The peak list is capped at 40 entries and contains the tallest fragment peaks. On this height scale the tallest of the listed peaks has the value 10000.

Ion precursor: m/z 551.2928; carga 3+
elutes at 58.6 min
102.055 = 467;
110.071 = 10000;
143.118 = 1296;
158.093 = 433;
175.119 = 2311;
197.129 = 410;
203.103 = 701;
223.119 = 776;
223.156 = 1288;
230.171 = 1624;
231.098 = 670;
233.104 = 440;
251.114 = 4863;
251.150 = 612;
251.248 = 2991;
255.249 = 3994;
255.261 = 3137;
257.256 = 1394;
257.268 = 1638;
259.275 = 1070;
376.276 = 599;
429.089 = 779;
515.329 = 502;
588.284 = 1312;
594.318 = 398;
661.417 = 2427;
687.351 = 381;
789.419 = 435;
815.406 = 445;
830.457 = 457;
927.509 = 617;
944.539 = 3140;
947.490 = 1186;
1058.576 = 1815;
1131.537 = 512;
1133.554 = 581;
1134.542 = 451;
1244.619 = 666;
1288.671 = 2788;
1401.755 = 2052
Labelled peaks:
- y(1), 175.12
- y(3), 661.42
- y(6), 944.54
- y(7), 1058.58
- y(8)^2+, 594.32
- y(9), 1288.67
- y(10), 1401.76
- b(2), 251.11
- y(1)-17, 158.09
- y(5)-17, 830.46
- y(6)-17, 927.51
- b(2)-18, 233.10
- a(2), 223.12
- internal-TE-28, 203.10
- internal-HL-28, 223.16
- internal-TE, 231.10
- internal-HL, 251.15
- imm E, 102.06
- imm H, 110.07
- cleaved tag, 230.17
Likeliest peptide: (ac)-AHLTENPADK(tmt)ER
Probability correct: 0.99
Runners-up: n/a
PTMs: acetylation on the N-terminus and a TMT 6/10/11-plex tag on K10; Error: +2.3 ppm; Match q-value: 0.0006; Source protein: Signal recognition particle 19 kDa protein (A0A3Q2EBI7); Position in protein: 2-13; Protein's organism: Cyprinodon variegatus; Observed mass: 1650.857 Da

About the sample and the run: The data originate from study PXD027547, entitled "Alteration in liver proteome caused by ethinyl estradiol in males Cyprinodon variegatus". Material from Cyprinodon variegatus was analysed. The protease used was trypsin. Spectra from LTQ Orbitrap Elite.